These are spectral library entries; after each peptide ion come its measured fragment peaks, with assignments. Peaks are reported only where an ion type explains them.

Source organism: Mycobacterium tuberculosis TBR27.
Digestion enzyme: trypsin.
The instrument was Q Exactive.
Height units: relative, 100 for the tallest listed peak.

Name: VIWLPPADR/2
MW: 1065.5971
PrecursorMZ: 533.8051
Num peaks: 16
159.092 100 imm(W)
169.097 3 internal-PA
175.119 29 y1
185.165 28 a2
213.160 14 b2
272.176 15 internal-IW-CO
278.148 20 y5²⁺
300.171 8 internal-IW
381.177 4 internal-PPAD
399.239 11 b3
458.238 8 y4
537.278 8 y5-H2O
538.266 7 y5-NH3
555.288 71 y5
668.375 13 y6
854.458 26 y7
Confidence in the match: 0.99

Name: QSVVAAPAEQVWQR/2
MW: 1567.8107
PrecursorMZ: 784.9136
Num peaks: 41
169.097 2 internal-AP
171.113 4 internal-VA
175.119 7 y1
187.108 3 internal-SV
188.103 4 a2
198.087 15 b2-H2O
199.071 3 b2-NH3
216.098 15 b2
240.134 2 internal-AAP
268.166 4 internal-SVV-H2O
270.182 1 internal-VVA
286.177 4 internal-SVV
287.172 3 a3
297.156 22 b3-H2O
298.137 8 b3-NH3
303.178 4 y2
311.172 3 internal-AAPA
315.166 22 b3
339.202 8 internal-VAAP
357.215 3 internal-SVVA
396.224 9 b4-H2O
397.208 18 b4-NH3
414.233 3 b4
426.198 5 internal-PAEQ
467.262 8 b5-H2O
468.246 10 b5-NH3
489.259 6 y3
507.260 4 y8²⁺
525.266 3 internal-PAEQV
538.298 8 b6-H2O
588.325 3 y4
716.390 9 y5
775.899 6 precursor-H2O²⁺
845.425 4 y6
916.465 3 y7
996.487 4 y8-NH3
1013.515 100 y8
1084.553 32 y9
1155.590 40 y10
1254.658 24 y11
1353.721 5 y12
Confidence in the match: 0.99

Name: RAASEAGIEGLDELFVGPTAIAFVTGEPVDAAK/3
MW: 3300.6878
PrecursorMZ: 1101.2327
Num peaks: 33
120.081 23 imm(F)
252.134 13 internal-PTA-H2O
270.144 13 internal-PTA
289.187 16 y3
312.156 17 internal-PVD
327.166 12 internal-GPTA
404.215 20 y4
585.794 16 b12²⁺
586.292 19 b6
600.335 100 y6
650.312 29 b13²⁺
729.381 15 y7
756.400 36 b8
786.401 74 y8
885.441 28 b9
887.443 73 y9
942.461 12 b10
986.514 32 y10
1055.539 20 b11
1133.581 34 y11
1134.583 37 y11+i
1170.572 15 b12
1204.624 41 y12
1299.622 17 b13
1300.609 18 b13+i
1317.709 19 y13
1412.725 19 b14
1559.780 14 b15
1560.773 19 b15+i
1658.838 21 b16
1659.845 32 b16+i
1715.846 14 b17
1716.852 20 b17+i
Confidence in the match: 0.99

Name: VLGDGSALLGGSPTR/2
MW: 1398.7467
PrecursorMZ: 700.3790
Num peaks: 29
145.061 4 internal-GS
171.112 6 internal-LG
175.119 13 y1
185.129 4 internal-AL
185.165 100 a2
202.082 5 internal-GGS
213.159 38 b2
228.134 4 internal-LGG
270.181 5 b3
286.140 10 internal-LGD
329.182 5 internal-GSAL
343.162 6 internal-LGDG
356.192 11 y3-NH3
373.218 15 y3
385.209 6 b4
460.249 6 y4
517.271 16 y5
557.270 5 y6-NH3
574.292 98 y6
582.284 4 b7-H2O
600.296 4 b7
687.376 69 y7
800.460 44 y8
871.497 34 y9
941.499 10 y10-NH3
958.533 15 y10
1015.552 33 y11
1130.576 12 y12
1187.599 81 y13
Confidence in the match: 0.99